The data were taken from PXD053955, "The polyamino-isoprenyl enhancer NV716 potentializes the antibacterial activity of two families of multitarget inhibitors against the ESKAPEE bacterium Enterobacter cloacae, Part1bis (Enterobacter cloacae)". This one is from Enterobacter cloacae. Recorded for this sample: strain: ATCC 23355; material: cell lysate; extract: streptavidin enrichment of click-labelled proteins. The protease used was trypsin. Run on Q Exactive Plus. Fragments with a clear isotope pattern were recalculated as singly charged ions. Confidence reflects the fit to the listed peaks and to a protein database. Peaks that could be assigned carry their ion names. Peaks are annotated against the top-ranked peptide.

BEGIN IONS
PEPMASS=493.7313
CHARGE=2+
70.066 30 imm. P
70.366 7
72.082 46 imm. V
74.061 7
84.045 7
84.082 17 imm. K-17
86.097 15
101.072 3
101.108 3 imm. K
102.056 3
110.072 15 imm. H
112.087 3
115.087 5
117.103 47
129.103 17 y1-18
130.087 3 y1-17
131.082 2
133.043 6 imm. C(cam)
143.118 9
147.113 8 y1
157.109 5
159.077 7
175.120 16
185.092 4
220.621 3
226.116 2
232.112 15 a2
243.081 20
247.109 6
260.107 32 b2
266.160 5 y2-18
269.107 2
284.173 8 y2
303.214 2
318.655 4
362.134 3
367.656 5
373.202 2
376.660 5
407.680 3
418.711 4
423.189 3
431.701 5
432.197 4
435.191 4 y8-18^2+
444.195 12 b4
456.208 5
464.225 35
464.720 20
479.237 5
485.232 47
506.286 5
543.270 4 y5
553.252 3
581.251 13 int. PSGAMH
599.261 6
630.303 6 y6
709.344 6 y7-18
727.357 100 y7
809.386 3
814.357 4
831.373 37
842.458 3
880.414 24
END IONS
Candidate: VC[+57.0215]PSGAMHK (high)
Elemental formula: C40H67N13O12S2 | Mass error: +0.7 ppm | Intensity explained: 46% | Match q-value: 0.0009 | Residues whose order the peaks leave open: V1-C2, G5-M7